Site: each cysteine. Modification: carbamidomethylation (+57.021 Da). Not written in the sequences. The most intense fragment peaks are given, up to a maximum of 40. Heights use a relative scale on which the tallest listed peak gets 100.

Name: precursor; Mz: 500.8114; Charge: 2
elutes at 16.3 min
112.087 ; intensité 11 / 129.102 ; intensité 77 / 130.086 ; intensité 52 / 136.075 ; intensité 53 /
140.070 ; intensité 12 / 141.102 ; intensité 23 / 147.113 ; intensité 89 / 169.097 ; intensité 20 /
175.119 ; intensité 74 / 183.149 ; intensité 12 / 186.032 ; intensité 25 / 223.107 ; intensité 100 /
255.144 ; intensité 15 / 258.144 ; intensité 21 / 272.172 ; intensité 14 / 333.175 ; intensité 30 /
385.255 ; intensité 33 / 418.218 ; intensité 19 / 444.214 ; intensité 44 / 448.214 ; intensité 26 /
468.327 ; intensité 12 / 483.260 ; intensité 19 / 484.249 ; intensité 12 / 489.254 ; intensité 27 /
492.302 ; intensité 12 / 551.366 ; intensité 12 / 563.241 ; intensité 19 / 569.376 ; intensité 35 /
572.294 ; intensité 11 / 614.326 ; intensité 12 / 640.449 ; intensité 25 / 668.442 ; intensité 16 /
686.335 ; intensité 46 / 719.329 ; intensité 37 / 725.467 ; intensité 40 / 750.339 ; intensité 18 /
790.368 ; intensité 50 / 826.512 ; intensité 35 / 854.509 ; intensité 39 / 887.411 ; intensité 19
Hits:
- RIVVTVGEK (confident)
Mods: none
Molecular formula: C44H81N13O13
Monoisotopic mass: 999.6077 Da
Mass error: +0.6 ppm
Backbone bonds with an ion: 5 of 8
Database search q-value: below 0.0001
Residues the ladder does not order: R1-V4
Fragment matches: 147.113 = y1; 333.175 = y3; 468.327 = b4; 569.376 = b5; 668.442 = b6; 725.467 = b7; 854.509 = b8; 129.102 = y1-H2O; 130.086 = y1-NH3; 258.144 = y2-H2O; 551.366 = b5-H2O; 640.449 = a6; 826.512 = a8; 492.302 = prec-NH3++; 112.087 = imm R-NH3

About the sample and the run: Enzymatic digestion was performed using trypsin. Run on Q Exactive, fragmented with HCD.